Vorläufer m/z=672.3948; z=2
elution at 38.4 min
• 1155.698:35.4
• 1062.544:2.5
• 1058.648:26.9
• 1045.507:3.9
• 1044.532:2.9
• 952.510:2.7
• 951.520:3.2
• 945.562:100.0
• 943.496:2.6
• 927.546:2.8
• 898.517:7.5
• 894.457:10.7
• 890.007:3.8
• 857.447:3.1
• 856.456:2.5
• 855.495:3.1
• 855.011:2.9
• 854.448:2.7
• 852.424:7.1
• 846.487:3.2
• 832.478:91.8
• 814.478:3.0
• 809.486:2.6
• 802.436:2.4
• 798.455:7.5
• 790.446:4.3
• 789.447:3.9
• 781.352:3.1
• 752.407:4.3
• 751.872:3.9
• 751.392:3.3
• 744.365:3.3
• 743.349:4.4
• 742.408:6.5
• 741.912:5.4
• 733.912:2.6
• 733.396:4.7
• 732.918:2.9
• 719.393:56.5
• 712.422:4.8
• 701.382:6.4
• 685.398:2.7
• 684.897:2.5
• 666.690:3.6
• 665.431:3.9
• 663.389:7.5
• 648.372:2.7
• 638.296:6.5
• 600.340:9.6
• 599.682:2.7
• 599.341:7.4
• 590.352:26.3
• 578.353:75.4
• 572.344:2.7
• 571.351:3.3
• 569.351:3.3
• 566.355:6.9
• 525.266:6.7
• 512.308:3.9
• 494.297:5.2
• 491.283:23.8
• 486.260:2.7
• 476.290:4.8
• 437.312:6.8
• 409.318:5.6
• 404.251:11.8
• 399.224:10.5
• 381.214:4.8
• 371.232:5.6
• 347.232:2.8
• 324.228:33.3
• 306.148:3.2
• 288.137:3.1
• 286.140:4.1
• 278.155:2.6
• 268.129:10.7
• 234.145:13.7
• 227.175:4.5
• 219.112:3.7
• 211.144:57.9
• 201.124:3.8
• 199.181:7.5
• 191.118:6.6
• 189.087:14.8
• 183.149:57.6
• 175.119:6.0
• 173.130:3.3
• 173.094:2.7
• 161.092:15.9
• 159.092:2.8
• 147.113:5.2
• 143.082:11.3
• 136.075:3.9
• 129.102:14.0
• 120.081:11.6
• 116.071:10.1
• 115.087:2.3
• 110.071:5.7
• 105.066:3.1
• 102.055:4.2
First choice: STPLLLEVSGLSK [very high, 99%]
Chemical formula: C60H106N14O20 | Calculated mass: 1342.7708 Da | Mass error: +3.2 ppm | Backbone bonds with an ion: 11 of 12 | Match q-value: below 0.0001 | Protein: ABC transporter related (Amuc_1168, B2URA8) | Species: Akkermansia muciniphila | Residues the ladder does not order: S1-T2
Explained peaks: {"immonium E": 102.055, "y1-H2O+": 129.102, "y1+": 147.113, "a2+": 161.092, "internal-LS-CO": 173.130, "internal-PL-CO": 183.149, "b2+": 189.087, "internal-LL-CO": 199.181, "internal-LS": 201.124, "internal-PL": 211.144, "internal-LL": 227.175, "y2+": 234.145, "b3-H2O+": 268.129, "b3+": 286.140, "internal-PLL": 324.228, "y3+": 347.232, "a4+": 371.232, "b4-H2O+": 381.214, "b4+": 399.224, "y4+": 404.251, "internal-PLLL": 437.312, "y5+": 491.283, "b5-H2O+": 494.297, "b5+": 512.308, "internal-PLLLE": 566.355, "y11-H2O++": 569.351, "y6-H2O+": 572.344, "y11++": 578.353, "y6+": 590.352, "precursor-H2O++": 663.389, "y7-H2O+": 701.382, "y7+": 719.393, "y8+": 832.478, "y9-H2O+": 927.546, "y9+": 945.562, "y10+": 1058.648, "y11+": 1155.698}

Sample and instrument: The biological source of the sample is Akkermansia muciniphila ATCC BAA-835. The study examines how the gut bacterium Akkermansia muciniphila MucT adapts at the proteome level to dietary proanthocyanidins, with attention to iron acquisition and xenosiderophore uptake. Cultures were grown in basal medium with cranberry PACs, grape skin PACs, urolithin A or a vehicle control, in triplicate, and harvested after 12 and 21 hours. Sample conditions: strain: MucT (ATCC BAA-835); material: cells; medium: basal medium; treatment: vehicle control; time: 12 h. Proteolysis: trypsin. Peptides were fragmented with HCD and the spectra were recorded on Orbitrap Exploris 480.